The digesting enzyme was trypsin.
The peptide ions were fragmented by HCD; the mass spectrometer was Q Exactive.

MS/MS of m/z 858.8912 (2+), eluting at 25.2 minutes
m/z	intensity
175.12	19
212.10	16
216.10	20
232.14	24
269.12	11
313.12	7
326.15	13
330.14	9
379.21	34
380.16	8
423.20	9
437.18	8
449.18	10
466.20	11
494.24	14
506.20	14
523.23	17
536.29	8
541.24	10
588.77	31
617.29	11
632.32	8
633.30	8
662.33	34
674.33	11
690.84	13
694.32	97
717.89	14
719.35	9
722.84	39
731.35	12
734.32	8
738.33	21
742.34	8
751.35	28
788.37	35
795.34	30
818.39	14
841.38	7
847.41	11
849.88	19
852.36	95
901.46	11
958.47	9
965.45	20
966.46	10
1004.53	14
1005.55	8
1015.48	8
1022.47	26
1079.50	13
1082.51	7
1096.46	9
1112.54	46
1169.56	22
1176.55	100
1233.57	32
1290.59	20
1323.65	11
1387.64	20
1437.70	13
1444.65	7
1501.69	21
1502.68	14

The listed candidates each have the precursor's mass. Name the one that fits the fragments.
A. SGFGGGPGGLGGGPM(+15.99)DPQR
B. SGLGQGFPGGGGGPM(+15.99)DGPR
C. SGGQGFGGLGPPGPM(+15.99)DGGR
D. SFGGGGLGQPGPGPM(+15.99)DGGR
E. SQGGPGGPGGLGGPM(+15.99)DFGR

SQGGPGGPGGLGGPM(+15.99)DFGR (E). Series b and y, matched ions: 1 for A, 1 for B, 6 for C, 3 for D and 24 for E.

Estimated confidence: 0.99
Labelled peaks: 175.12 -> y1; 232.14 -> y2; 379.21 -> y3; 494.24 -> y4; 738.33 -> y6; 795.34 -> y7; 852.36 -> y8; 965.45 -> y9; 1022.47 -> y10; 1079.50 -> y11; 1176.55 -> y12; 588.77 -> y12^2; 1233.57 -> y13; 617.29 -> y13^2; 1290.59 -> y14; 1387.64 -> y15; 694.32 -> y15^2; 1444.65 -> y16; 722.84 -> y16^2; 1501.69 -> y17; 751.35 -> y17^2; 216.10 -> b2; 330.14 -> b4; 541.24 -> b7; 731.35 -> y7-CH4SO; 788.37 -> y8-CH4SO; 901.46 -> y9-CH4SO; 958.47 -> y10-CH4SO; 1112.54 -> y12-CH4SO; 1169.56 -> y13-CH4SO; 1323.65 -> y15-CH4SO; 662.33 -> y15-CH4SO^2; 690.84 -> y16-CH4SO^2; 719.35 -> y17-CH4SO^2; 742.34 -> y17-H2O^2; 313.12 -> b4-NH3; 466.20 -> b6-H2O; 523.23 -> b7-H2O; 734.32 -> b10-H2O; 847.41 -> b11-H2O; 849.88 -> prec-H2O^2; 212.10 -> int GGP; 269.12 -> int GGPG; 423.20 -> int PGGPGG